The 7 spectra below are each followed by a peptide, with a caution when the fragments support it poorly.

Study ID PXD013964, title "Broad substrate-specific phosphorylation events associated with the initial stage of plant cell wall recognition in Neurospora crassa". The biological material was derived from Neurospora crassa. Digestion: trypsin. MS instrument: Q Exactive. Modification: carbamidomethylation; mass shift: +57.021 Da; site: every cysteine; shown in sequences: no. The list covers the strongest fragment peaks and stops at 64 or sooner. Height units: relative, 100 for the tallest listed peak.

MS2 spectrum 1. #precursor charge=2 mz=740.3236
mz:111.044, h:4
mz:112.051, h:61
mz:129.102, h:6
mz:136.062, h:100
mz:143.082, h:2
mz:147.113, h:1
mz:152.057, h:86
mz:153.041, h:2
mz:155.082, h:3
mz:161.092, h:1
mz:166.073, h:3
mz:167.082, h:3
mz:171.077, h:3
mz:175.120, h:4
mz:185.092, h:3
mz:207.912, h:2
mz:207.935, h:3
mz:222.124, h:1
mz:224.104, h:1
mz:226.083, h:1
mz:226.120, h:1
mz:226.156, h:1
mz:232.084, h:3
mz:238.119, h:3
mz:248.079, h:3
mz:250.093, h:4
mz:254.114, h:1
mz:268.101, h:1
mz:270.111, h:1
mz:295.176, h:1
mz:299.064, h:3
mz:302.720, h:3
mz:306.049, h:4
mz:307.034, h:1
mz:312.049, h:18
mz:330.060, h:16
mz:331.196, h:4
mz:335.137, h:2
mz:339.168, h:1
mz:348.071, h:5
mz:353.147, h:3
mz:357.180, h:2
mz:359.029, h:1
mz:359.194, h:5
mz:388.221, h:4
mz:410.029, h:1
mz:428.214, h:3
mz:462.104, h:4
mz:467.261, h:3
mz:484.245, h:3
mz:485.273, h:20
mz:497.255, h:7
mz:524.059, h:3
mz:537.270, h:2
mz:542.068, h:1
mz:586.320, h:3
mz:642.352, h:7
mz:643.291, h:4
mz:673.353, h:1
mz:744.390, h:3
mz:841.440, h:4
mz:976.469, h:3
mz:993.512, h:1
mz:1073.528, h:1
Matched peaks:
129.102 y1-H2O
147.113 y1
155.082 a2
270.111 b3
331.196 y3
353.147 b4-H2O
388.221 y4
467.261 y5-H2O
485.273 y5
586.320 y6
673.353 y7
744.390 y8
841.440 y9
ID: (-17.03)-QASTTS(+79.97)PASTPGPSK
Assignment confidence: leaning
Runners-up: (-17.03)-QASTT(+79.97)SPASTPGPSK [doubtful]; (-17.03)-QAST(+79.97)TSPASTPGPSK [doubtful]
Positional isomers that this scan does not fully resolve.

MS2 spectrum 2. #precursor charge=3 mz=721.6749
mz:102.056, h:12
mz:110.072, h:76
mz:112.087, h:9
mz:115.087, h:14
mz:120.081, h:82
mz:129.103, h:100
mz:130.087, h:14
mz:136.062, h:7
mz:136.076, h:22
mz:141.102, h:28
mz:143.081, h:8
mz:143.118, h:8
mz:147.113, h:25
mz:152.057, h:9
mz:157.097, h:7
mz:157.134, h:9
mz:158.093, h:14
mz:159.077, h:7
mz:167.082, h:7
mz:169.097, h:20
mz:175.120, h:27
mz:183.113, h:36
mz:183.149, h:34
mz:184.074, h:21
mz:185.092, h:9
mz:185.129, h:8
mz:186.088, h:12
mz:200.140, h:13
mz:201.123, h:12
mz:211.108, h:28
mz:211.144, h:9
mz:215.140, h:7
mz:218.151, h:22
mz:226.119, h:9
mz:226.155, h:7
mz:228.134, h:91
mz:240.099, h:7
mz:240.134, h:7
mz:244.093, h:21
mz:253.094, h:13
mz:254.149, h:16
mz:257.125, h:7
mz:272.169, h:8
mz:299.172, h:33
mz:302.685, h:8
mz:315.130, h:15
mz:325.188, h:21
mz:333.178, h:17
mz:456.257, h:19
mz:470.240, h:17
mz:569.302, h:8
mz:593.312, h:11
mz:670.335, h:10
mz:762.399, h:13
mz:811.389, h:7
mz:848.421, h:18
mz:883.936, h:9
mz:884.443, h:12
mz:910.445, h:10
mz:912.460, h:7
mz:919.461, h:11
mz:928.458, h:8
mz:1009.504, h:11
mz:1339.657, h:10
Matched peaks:
102.056 E immonium
110.072 H immonium
129.103 y1-H2O
130.087 y1-NH3
147.113 y1
200.140 a2
201.123 y2-NH3
211.108 b2-NH3
218.151 y2
228.134 b2
244.093 internal AGD
257.125 internal NAA
299.172 b3
315.130 internal AAGD
333.178 y3
470.240 y4
569.302 b12-H2O++
670.335 y12-H3PO4++
762.399 y14-H3PO4++
811.389 y14++
848.421 y16-H3PO4++
883.936 y17-H3PO4++
884.443 y17-H3PO4++ iso1
910.445 y8-H3PO4
919.461 y18-H3PO4++
1009.504 y9-H3PO4
1339.657 y12-H3PO4
ID: LNAAGDAISDKVS(+79.97)ENKHDAK
Assignment confidence: fairly confident
Runners-up: LNAAGDAIS(+79.97)DKVSENKHDAK [doubtful]
Positional isomers that this scan does not fully resolve.
Calculated mass: 2162.0005 Da | Bonds covered: 7 of 19

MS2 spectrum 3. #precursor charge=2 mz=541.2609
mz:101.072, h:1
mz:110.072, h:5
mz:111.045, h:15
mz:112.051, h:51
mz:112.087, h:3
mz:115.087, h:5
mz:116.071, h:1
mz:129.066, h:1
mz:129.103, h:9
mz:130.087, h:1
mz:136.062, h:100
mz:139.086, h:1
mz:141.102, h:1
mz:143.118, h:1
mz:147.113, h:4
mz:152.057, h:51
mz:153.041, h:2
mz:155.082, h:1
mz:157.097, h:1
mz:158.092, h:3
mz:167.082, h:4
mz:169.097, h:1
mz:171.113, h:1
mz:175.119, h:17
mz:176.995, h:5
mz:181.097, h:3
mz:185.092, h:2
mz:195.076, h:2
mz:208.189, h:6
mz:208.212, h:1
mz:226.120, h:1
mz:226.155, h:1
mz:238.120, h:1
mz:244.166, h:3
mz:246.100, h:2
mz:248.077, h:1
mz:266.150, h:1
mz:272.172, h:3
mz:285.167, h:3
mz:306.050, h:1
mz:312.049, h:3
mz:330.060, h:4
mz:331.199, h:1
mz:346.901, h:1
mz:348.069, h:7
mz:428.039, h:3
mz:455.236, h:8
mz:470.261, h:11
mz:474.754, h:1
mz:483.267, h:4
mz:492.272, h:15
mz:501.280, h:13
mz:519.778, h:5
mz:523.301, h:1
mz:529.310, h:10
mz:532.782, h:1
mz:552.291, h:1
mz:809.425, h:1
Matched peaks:
101.072 a2
112.087 R-NH3 immonium
129.066 b2
158.092 y1-NH3
175.119 y1
285.167 b3
455.236 b5-H3PO4
492.272 prec-H3PO4++
529.310 y5
552.291 b6-H3PO4
809.425 b9-H3PO4
ID: AGRTS(+79.97)PGSIR
Assignment confidence: leaning
Runners-up: AGRT(+79.97)SPGSIR [doubtful]
Positional isomers that this scan does not fully resolve.

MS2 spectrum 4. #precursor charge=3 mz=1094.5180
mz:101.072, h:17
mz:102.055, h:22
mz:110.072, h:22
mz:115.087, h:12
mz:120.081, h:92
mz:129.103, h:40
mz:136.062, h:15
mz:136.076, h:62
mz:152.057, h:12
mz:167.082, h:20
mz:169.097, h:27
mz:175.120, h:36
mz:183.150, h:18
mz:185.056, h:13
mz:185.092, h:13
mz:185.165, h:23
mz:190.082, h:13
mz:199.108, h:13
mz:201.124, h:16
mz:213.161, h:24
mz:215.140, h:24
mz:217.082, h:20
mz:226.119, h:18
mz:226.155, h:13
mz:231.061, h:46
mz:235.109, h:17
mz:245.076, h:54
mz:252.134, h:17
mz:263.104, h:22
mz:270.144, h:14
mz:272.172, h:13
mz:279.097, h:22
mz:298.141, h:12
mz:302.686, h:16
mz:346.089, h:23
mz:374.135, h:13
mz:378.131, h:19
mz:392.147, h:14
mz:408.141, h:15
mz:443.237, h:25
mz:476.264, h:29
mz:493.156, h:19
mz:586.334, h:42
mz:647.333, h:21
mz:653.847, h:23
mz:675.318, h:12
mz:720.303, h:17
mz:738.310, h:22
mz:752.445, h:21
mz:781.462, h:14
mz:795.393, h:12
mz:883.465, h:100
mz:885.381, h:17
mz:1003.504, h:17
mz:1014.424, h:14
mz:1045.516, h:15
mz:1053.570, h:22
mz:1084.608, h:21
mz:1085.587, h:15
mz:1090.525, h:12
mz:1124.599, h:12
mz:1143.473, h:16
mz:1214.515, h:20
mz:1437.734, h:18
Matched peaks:
101.072 Q immonium
102.055 E immonium
110.072 H immonium
136.076 Y immonium
175.120 y1
185.165 a2
213.161 b2
298.141 internal PAE
408.141 internal DYE
586.334 y5
781.462 b7
795.393 b14-NH3++
883.465 y8
1053.570 y10
1084.608 b10-H2O
1085.587 b10-NH3
1124.599 y11
1437.734 y14
ID: VIVANQRPSHPDYEAS(+79.97)PSEAGLPAEPVNTR
Assignment confidence: tentative
Runners-up: VIVANQRPS(+79.97)HPDYEASPSEAGLPAEPVNTR [doubtful]; VIVANQRPSHPDY(+79.97)EASPSEAGLPAEPVNTR [doubtful]
Positional isomers that this scan does not fully resolve.

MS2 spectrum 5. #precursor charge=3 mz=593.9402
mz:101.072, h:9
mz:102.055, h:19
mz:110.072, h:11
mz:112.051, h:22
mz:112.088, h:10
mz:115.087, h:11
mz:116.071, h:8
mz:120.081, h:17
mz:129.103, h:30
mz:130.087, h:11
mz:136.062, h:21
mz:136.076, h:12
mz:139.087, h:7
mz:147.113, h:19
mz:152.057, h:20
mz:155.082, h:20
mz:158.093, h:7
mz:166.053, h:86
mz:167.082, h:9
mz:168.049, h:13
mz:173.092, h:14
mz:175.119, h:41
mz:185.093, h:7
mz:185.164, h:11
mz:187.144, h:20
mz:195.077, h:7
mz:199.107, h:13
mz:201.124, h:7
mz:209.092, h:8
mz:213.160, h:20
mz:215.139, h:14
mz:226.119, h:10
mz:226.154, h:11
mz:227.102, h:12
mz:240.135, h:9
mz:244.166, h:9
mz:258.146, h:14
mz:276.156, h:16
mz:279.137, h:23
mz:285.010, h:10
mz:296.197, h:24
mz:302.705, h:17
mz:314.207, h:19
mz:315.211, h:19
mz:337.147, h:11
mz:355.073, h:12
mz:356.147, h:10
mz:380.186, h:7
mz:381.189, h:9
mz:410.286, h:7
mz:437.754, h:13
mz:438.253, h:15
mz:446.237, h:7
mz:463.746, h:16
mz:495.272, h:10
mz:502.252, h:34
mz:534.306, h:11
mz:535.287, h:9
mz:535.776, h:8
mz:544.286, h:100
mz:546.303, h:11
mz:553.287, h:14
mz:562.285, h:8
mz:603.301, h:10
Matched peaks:
101.072 Q immonium
102.055 a1
129.103 y1-H2O
130.087 y1-NH3
147.113 y1
173.092 a2
258.146 y2-H2O
276.156 y2
502.252 y4
603.301 y5
ID: EAAT(+79.97)PKEQELTPEEK
Assignment confidence: fairly confident
Runners-up: none
Calculated mass: 1778.7975 Da | Bonds covered: 4 of 14

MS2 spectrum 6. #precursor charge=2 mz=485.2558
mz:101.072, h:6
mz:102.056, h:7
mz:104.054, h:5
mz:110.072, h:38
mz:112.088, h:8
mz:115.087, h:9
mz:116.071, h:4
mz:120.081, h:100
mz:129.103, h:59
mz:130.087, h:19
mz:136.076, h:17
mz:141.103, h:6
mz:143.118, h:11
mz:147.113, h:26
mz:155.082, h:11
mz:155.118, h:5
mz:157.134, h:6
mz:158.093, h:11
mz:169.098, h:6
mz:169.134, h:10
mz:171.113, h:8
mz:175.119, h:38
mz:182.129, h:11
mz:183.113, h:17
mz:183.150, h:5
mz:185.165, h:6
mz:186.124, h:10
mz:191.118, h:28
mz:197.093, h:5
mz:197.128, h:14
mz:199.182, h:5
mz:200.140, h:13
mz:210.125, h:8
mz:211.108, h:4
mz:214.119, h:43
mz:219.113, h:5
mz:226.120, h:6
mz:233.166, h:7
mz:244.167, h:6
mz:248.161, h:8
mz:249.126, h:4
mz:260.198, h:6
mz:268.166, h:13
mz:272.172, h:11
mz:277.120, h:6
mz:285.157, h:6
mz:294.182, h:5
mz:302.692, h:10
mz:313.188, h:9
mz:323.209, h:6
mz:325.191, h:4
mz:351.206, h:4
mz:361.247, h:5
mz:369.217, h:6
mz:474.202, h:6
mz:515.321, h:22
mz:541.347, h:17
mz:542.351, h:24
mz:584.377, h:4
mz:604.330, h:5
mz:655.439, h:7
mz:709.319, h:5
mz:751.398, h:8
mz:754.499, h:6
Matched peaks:
102.056 E immonium
120.081 F immonium
129.103 y1-H2O
130.087 y1-NH3
147.113 y1
191.118 a2
219.113 b2
260.198 y2
361.247 y3
604.330 y5
751.398 y6
ID: AFFENTIK
Assignment confidence: confident
Runners-up: none
Calculated mass: 968.4967 Da | Bonds covered: 5 of 7

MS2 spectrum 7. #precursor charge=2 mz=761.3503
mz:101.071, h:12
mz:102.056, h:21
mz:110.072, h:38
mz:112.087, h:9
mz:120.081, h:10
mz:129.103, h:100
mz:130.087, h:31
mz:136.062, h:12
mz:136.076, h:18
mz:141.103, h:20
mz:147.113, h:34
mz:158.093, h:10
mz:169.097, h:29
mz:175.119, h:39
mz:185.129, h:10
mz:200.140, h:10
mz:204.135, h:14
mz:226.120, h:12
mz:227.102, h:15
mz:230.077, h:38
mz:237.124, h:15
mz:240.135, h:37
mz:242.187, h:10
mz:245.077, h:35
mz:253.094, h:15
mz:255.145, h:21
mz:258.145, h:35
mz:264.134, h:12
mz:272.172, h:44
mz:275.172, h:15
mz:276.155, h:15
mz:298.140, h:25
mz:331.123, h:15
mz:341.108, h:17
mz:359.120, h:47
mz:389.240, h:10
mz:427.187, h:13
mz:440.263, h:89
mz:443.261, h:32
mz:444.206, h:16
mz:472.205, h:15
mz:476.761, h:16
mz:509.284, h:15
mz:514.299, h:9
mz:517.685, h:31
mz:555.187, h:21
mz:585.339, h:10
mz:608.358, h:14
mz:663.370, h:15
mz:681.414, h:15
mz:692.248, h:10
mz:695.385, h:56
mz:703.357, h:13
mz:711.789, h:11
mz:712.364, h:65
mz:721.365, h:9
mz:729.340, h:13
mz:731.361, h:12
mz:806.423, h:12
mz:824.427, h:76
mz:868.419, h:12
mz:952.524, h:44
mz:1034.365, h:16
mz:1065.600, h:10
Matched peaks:
102.056 E immonium
112.087 R-NH3 immonium
141.103 internal PA-CO
158.093 y1-NH3
169.097 internal PA
175.119 y1
230.077 b3
240.135 internal KE-H2O
242.187 internal LK
245.077 internal DE
255.145 y2-NH3
258.145 internal KE
272.172 y2
331.123 a4
341.108 b4-H2O
359.120 b4
440.263 y4
444.206 a5
472.205 b5
476.761 y9-H3PO4++
509.284 y5-H3PO4
608.358 y6-H3PO4
695.385 y7-H3PO4
712.364 prec-H3PO4++
729.340 b7
824.427 y8-H3PO4
952.524 y9-H3PO4
1065.600 y10-H3PO4
ID: GGDELKESVS(+79.97)PAPR
Assignment confidence: fairly confident
Runners-up: GGDELKES(+79.97)VSPAPR [doubtful]
Positional isomers that this scan does not fully resolve.
Calculated mass: 1520.6872 Da | Bonds covered: 7 of 13